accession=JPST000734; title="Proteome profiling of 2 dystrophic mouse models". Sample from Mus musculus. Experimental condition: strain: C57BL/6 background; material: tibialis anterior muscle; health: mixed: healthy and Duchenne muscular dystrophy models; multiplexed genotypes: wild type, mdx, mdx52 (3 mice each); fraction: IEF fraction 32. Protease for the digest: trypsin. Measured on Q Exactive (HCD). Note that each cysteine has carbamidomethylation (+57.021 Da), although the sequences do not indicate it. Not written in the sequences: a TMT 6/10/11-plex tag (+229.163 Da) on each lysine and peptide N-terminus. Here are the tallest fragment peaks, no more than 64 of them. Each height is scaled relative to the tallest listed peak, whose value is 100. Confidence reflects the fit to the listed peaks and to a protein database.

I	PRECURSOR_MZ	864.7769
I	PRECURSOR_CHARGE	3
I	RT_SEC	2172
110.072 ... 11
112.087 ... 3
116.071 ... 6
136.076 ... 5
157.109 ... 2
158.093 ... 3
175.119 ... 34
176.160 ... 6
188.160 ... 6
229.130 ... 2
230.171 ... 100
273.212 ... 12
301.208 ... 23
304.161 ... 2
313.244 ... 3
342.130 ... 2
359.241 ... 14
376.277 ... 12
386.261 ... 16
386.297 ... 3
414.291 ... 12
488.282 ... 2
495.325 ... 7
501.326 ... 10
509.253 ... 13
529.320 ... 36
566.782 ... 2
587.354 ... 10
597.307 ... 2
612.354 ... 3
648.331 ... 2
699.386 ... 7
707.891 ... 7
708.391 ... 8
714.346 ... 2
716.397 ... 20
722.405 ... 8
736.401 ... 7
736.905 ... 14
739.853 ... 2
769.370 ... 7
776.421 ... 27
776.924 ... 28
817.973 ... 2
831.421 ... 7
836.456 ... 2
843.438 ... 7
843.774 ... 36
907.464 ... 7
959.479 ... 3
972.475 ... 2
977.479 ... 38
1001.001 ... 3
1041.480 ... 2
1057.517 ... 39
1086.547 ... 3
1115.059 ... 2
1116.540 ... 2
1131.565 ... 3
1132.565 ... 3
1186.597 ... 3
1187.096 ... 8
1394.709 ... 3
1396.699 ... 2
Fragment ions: 110.072 [imm(H)]; 112.087 [imm(R-NH3)]; 136.076 [imm(Y)]; 157.109 [y1-H2O]; 158.093 [y1-NH3]; 175.119 [y1]; 229.130 [y2-NH3]; 230.171 [intact tag]; 273.212 [a1]; 301.208 [b1]; 342.130 [internal PED]; 359.241 [y3]; 386.297 [a2]; 414.291 [b2]; 488.282 [y4]; 495.325 [internal HK]; 501.326 [a3]; 529.320 [b3]; 587.354 [y5]; 612.354 [b4-CH4SO]; 699.386 [b5-CH4SO]; 707.891 [y10++]; 708.391 [y10++ M+1]; 716.397 [y6]; 776.421 [y11++]; 776.924 [y11++ M+1]; 831.421 [y7]; 843.438 [precursor-CH4SO+++]; 977.479 [b7-CH4SO]; 1041.480 [b7]; 1057.517 [y9]
Rank 1: ALDM(ox)SYDHKPEDEVELAR
ID confidence: 0.99
Modifications: oxidation on M4
Molecular formula: C106[13C]8H180N26[15N]2O38S
Theoretical neutral mass: 2591.2943 Da
Precursor mass error: +5.6 ppm
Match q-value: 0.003
From protein: Protein phosphatase 1G (Ppm1g, Q61074)
Observed mass: 2591.309 Da
Order taken from the database: M4-D7, P10-E11, L16-A17